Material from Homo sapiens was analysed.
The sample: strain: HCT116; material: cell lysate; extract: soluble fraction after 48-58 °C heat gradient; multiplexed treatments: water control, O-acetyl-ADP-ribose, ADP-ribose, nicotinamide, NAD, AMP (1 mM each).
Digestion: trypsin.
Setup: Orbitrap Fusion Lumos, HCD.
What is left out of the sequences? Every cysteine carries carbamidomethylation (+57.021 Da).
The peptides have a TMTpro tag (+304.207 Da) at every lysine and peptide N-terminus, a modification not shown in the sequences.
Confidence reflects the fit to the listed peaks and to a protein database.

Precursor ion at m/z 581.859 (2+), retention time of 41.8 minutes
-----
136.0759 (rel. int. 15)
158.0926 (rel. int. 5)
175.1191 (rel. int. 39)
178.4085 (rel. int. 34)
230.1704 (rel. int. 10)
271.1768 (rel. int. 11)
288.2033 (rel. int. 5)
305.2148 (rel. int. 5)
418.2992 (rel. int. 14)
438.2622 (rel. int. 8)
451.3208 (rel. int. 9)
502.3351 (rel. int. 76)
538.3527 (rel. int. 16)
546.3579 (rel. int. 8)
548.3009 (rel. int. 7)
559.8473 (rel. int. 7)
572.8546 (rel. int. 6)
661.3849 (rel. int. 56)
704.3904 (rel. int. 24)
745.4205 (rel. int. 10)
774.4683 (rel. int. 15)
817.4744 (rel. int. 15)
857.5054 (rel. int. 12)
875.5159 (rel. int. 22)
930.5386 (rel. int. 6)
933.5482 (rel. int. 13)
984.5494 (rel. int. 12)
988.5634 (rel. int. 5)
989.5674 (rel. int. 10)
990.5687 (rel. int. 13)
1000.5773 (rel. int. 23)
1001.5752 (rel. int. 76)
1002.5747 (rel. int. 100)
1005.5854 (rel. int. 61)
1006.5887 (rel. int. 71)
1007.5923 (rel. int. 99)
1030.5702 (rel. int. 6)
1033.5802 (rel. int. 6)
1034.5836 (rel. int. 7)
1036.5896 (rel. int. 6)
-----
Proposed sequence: LQDLTLR
Chance of being right: 98%
Not ruled out: none close
Molecular formula: C45[13C]7H92N12[15N]2O15 | Bond coverage: 6 of 6
Labelled peaks: 175.1191 = y(1), 288.2033 = y(2), 502.3351 = y(4), 745.4205 = y(6), 418.2992 = b(1), 546.3579 = b(2), 661.3849 = b(3), 774.4683 = b(4), 875.5159 = b(5), 158.0926 = y(1)-NH3, 271.1768 = y(2)-NH3, 857.5054 = b(5)-H2O, 572.8546 = precursor-H2O++, 305.2148 = whole tag